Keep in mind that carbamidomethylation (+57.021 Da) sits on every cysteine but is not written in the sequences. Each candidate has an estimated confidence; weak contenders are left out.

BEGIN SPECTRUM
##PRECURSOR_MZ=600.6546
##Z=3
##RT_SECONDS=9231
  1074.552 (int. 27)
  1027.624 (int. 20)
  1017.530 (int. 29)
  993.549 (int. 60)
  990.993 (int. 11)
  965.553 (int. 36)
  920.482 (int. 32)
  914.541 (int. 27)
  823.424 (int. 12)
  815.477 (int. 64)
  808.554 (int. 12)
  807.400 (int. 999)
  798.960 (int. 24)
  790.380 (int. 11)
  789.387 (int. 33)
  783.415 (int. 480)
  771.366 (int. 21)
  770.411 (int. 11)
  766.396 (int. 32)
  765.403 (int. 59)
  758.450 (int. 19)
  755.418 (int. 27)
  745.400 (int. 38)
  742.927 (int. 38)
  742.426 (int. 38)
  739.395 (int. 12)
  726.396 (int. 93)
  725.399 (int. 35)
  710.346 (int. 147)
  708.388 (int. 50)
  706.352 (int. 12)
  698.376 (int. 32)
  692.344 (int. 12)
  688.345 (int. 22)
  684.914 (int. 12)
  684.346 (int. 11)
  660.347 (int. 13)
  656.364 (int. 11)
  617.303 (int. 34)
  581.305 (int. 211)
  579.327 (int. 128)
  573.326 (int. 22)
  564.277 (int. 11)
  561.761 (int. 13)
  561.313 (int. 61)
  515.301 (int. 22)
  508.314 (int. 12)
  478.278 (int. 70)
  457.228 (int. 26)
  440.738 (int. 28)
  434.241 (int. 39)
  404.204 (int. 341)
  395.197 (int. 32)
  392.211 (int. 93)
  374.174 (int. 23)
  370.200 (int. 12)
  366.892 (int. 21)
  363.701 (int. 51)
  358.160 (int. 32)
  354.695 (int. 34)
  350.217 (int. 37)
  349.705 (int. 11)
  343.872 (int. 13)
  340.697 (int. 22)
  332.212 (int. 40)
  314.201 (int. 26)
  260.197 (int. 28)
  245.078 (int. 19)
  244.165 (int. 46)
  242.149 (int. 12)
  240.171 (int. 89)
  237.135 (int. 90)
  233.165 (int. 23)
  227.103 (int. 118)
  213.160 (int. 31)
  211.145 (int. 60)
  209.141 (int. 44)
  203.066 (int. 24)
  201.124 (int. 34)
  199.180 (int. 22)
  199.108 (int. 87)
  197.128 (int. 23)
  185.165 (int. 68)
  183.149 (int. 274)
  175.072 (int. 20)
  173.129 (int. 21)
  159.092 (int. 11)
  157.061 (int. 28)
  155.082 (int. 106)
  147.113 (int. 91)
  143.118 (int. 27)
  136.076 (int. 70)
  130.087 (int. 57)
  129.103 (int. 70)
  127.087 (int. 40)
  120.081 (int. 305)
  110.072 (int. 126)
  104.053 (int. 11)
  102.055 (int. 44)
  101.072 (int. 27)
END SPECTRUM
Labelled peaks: 434.241 = y4; 581.305 = y5; 710.346 = y6; 807.400 = y7; 404.204 = y7 2+; 920.482 = y8; 1017.530 = y9; 1074.552 = y10; 237.135 = b2; 350.217 = b3; 478.278 = b4; 579.327 = b5; 726.396 = b6; 363.701 = b6 2+; 783.415 = b7; 392.211 = b7 2+; 440.738 = b8 2+; 993.549 = b9; 102.055 = y1-H2O; 564.277 = y5-NH3; 692.344 = y6-H2O; 789.387 = y7-H2O; 790.380 = y7-NH3; 395.197 = y7-H2O 2+; 823.424 = y15-NH3 2+; 332.212 = b3-H2O; 561.313 = b5-H2O; 708.388 = b6-H2O; 354.695 = b6-H2O 2+; 765.403 = b7-H2O; 766.396 = b7-NH3; 209.141 = a2; 755.418 = a7; 965.553 = a9; 127.087 = internal GP-CO; 155.082 = internal GP; 183.149 = internal PI-CO; 185.165 = internal VL-CO; 199.108 = internal PE-CO; 211.145 = internal PI; 213.160 = internal VL; 227.103 = internal PE; 242.149 = internal LQ; 374.174 = internal PEF; 617.303 = internal PEFSR; 688.345 = internal PEFSRA; 101.072 = imm Q; 110.072 = imm H; 120.081 = imm F
Rank 1: HVLQTFGPIPEFSRAT
P(correct): 0.99
Modified residues: none
Monoisotopic mass: 1798.9366 Da
Mass error: +3.0 ppm
Cleavages seen: 11 of 15
Precursor neutral mass: 1798.942 Da
Residues the ladder does not order: H1-V2, S13-T16

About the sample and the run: Species: Homo sapiens. Sample conditions: method: Q Exactive, LC-MS/MS. The fragmentation method was HCD.